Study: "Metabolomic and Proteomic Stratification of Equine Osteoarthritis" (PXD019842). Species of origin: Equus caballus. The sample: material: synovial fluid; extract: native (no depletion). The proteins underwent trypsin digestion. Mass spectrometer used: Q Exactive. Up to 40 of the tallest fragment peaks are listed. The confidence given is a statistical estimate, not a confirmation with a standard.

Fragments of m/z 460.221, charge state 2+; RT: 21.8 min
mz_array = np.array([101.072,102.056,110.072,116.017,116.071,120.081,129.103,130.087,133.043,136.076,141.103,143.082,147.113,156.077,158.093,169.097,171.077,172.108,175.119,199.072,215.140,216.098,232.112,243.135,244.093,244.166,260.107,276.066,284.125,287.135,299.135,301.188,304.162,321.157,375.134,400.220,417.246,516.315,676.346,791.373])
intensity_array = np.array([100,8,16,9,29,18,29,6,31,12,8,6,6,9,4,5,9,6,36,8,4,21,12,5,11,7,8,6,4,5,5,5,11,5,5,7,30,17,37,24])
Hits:
1. [+57.0215]-ADC[+57.0215]VLER - 85%
Modifications: carbamidomethylation on the N-terminus and carbamidomethylation on C3; Molecular formula: C36H62N12O14S; Calculated mass: 918.4229 Da; From protein: Cartilage oligomeric matrix protein (COMP, F6U3D3); Residues: 245-251
Marked peaks:
- a1+, 101.072
- y5+, 676.346
- y1+, 175.119
- C(cam) immonium, 133.043
- y3+, 417.246
- y6+, 791.373
- a2+, 216.098
- y4+, 516.315
- internal C[+57.0215]V-CO, 232.112
- b2+, 244.093
- y2+, 304.162
- E immonium, 102.056
- internal C[+57.0215]V, 260.107
- y3-NH3+, 400.220
- internal DC[+57.0215], 276.066
- y2-NH3+, 287.135
- internal DC[+57.0215]V, 375.134
- internal LE, 243.135
- y1-NH3+, 158.093
- internal LE-CO, 215.140